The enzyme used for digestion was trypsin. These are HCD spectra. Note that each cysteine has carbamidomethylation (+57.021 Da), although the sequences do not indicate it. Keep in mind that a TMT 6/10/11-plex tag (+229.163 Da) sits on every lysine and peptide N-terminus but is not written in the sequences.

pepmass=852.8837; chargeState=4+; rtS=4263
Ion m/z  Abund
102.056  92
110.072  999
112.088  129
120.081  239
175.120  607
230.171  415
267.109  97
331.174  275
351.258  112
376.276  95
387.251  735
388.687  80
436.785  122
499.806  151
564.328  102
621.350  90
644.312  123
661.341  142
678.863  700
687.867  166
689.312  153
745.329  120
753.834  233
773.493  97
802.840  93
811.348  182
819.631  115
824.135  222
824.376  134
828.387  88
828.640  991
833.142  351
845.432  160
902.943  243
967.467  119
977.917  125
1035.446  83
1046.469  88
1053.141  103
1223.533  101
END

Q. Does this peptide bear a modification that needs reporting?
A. Yes. To be listed: phosphorylation on S6.

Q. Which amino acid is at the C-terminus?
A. Arginine, i.e. R.

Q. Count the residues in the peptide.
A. The peptide is 25 residues long.

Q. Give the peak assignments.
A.
110.072: imm. H
387.251: b3^2+
678.863: b9-H3PO4^2+
175.120: y1
230.171: cleaved tag
331.174: y5^2+
902.943: b13-H3PO4^2+
120.081: imm. F
753.834: y12^2+
811.348: y13^2+
845.432: b12-H3PO4^2+
689.312: y11^2+
499.806: b6-H3PO4^2+
661.341: y5
112.088: imm. R-NH3
977.917: y16^2+
644.312: y5-NH3
436.785: b4^2+
967.467: b14-H3PO4^2+
564.328: b7-H3PO4^2+
1223.533: y10-NH3
267.109: int(EH)
773.493: b3
802.840: y13-NH3^2+
102.056: imm. E
621.350: b8-H3PO4^2+
828.387: parent-H3PO4^4+
1035.446: y8-NH3
388.687: y6^2+

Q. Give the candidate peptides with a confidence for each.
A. AKDVGS[Phospho]ENDFADDEHSTFEDNESRR [99%]

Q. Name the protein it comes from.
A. Sodium channel protein type 1 subunit alpha (Scn1a, A2APX8), residues 581 to 605.